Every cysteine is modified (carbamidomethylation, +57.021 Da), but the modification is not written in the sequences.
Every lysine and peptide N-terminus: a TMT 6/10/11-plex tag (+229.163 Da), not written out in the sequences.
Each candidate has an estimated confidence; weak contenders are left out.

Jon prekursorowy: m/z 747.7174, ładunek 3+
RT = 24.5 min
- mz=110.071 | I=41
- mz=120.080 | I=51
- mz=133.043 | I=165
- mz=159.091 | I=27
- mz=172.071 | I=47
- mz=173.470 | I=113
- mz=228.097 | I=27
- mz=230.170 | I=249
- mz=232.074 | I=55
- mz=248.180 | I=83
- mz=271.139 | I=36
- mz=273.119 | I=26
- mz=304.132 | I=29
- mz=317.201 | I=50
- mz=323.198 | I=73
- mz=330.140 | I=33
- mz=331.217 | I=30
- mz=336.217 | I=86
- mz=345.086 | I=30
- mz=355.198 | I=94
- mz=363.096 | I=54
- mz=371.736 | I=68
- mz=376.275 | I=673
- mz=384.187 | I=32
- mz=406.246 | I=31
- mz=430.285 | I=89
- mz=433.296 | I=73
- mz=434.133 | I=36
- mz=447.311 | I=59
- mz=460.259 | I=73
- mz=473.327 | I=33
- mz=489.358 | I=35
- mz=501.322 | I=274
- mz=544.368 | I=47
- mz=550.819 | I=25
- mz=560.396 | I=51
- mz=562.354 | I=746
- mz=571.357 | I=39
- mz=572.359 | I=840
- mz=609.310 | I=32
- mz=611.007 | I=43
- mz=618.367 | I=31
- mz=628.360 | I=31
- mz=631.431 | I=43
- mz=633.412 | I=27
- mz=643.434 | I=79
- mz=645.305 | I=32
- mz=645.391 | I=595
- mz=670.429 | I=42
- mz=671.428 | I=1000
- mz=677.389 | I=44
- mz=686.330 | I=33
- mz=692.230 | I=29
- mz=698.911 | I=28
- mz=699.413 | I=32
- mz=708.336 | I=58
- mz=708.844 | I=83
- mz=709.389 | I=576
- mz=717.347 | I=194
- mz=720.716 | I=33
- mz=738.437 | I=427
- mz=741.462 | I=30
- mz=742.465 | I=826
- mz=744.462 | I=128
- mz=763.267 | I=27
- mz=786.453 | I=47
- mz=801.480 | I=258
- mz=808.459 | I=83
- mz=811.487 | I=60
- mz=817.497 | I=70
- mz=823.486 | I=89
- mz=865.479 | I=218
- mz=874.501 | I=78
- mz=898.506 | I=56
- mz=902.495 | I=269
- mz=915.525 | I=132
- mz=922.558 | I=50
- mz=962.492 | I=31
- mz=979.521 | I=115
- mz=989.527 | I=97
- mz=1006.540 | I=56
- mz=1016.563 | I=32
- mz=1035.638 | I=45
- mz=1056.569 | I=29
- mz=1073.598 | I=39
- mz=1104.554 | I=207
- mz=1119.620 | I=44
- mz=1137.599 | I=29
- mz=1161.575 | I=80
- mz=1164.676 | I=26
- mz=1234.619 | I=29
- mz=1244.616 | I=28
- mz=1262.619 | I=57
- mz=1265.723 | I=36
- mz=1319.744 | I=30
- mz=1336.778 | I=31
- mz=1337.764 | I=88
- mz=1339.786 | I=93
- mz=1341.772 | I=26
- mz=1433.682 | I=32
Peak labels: imm(C(cam)) = 133.043 | imm(W) = 159.091 | internal NG = 172.071 | tag ion = 230.170 | internal AC = 232.074 | internal NGV = 271.139 | internal GTN = 273.119 | internal GVM(+15.99) = 304.132 | b1 = 317.201 | y3-CH4SO^2+ = 323.198 | internal GTNG = 330.140 | internal CSD-H2O = 345.086 | y3^2+ = 355.198 | internal CSD = 363.096 | y1 = 376.275 | b2 = 430.285 | internal ACSD = 434.133 | a3 = 473.327 | b3 = 501.322 | a4 = 544.368 | y2 = 562.354 | b4 = 572.359 | a5 = 643.434 | y3-CH4SO = 645.391 | b5 = 671.428 | y3 = 709.389 | b6 = 742.465 | y4-CH4SO = 744.462 | y5-CH4SO = 801.480 | y4 = 808.459 | y5 = 865.479 | a7 = 874.501 | b7 = 902.495 | y6-CH4SO = 915.525 | y6-NH3 = 962.492 | y6 = 979.521 | b8 = 989.527 | y8-CH4SO = 1073.598 | b9 = 1104.554 | y8 = 1137.599 | b10 = 1161.575 | a11 = 1234.619 | b11-H2O = 1244.616 | b11 = 1262.619 | b13 = 1433.682
Potential peptides:
  SLAAVACSDGTNGVM(+15.99)WK, confident, 99%
Mods: oxidation on M15
Formula: C90[13C]8H159N23[15N]2O30S2
Calculated monoisotopic mass: 2240.1335 Da
Error: -1.4 ppm
Intensity explained: 74%
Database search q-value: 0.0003
From protein: Uncharacterized protein (CTHT_0068470, G0SH28)
Protein positions: 33-49
Species: Chaetomium thermophilum
Neutral mass: 2240.130 Da
Residues the ladder does not order: none

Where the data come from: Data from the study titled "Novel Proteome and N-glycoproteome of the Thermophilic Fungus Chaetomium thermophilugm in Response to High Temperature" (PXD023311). The sample under study is from Thermochaetoides thermophila. The sample: strain: CGMCC 3.17990; material: mycelium; medium: CCM medium; time: 3 days growth; temperature: 30, 50 and 55 °C mixed in one TMT set; fraction: 13. Digestion: trypsin. Instrument used: Q Exactive Plus. Fragmentation used: HCD.